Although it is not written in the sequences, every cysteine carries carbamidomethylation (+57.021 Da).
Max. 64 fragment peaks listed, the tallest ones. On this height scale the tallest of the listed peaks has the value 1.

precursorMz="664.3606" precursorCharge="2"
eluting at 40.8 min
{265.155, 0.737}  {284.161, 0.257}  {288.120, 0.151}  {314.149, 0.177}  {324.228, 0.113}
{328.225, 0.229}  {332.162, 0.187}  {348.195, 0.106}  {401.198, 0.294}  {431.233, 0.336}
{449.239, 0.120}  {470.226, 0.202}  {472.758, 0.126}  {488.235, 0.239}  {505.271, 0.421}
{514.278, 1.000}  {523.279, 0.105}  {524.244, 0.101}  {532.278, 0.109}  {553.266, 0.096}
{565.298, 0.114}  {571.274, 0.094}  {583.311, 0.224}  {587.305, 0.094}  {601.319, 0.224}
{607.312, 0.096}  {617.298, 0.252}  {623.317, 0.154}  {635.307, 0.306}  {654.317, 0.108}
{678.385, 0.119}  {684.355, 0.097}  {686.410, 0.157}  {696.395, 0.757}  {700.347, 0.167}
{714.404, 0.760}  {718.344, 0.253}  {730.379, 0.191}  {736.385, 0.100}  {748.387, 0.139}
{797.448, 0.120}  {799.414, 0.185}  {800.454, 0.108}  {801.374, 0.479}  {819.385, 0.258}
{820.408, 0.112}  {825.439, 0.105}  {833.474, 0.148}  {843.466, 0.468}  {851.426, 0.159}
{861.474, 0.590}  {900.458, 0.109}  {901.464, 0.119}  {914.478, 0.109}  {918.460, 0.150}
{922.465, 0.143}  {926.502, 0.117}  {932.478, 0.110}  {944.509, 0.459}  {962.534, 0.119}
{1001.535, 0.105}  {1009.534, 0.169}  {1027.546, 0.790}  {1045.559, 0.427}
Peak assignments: {"265.16": "y2", "328.23": "b3", "601.32": "b6", "714.40": "b7", "861.47": "b8", "348.20": "y3-H2O", "449.24": "y4-H2O", "583.31": "b6-H2O", "696.40": "b7-H2O", "843.47": "b8-H2O", "944.51": "b9-H2O", "1045.56": "b10-H2O", "686.41": "a7", "833.47": "a8", "288.12": "int(TGE)"}
Candidates:
#1 LLTGESLFTTVF [0.99]
Mods: none; Elemental formula: C63H98N12O19; Theoretical neutral mass: 1326.7071 Da; Bond coverage: 5 of 11; Observed mass: 1326.707 Da; Peptide ends: one end was not made by the enzyme; Residues whose order the peaks leave open: L1-T3, G4-S6, V11-F12

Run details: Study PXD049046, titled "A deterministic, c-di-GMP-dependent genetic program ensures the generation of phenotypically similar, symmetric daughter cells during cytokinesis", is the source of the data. The biological source of the sample is Myxococcus xanthus. Conditions of this sample: material: cells; treatment: biotin 100 µM and cephalexin 35 µg/ml; time: 4 h; medium: 1% CTT liquid medium; extract: streptavidin enrichment of biotinylated proteins, on-bead tryptic digest. The digestion used trypsin. The mass spectrometer used was Orbitrap Exploris 480, with HCD as the fragmentation method.